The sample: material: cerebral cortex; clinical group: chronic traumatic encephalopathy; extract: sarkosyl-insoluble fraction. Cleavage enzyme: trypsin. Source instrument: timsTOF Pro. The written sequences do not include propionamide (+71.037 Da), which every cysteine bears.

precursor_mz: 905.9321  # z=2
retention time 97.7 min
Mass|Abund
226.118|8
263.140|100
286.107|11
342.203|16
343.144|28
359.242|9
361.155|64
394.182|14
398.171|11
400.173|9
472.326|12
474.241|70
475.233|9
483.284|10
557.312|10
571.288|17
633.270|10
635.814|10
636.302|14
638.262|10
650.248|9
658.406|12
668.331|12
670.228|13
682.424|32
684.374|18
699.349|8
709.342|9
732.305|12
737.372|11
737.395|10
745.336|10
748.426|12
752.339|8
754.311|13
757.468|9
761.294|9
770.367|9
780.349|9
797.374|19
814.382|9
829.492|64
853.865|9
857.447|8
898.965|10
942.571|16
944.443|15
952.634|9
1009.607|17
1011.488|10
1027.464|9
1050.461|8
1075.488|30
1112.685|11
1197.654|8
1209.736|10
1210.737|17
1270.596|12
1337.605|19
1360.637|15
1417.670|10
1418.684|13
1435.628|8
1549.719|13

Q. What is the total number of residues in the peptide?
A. 15 residues.

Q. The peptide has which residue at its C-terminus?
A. Phenylalanine [F].

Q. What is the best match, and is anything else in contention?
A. CSVLPLSQNQEFMPF (99%)

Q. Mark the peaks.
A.
y2	263.140
y3	394.182
y11	1337.605
b3	361.155
b4	474.241
b5	571.288
b6	684.374
b11	1270.596
b12	1417.670
y6-H2O	780.349
b3-H2O	343.144
internal-PLSQNQ	668.331
b12 isotope	1418.684

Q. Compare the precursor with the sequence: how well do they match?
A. Theory gives m/z 905.9288; the error is then +3.7 ppm.

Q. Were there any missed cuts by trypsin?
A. It has none.

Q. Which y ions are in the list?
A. y2, y3 and y11.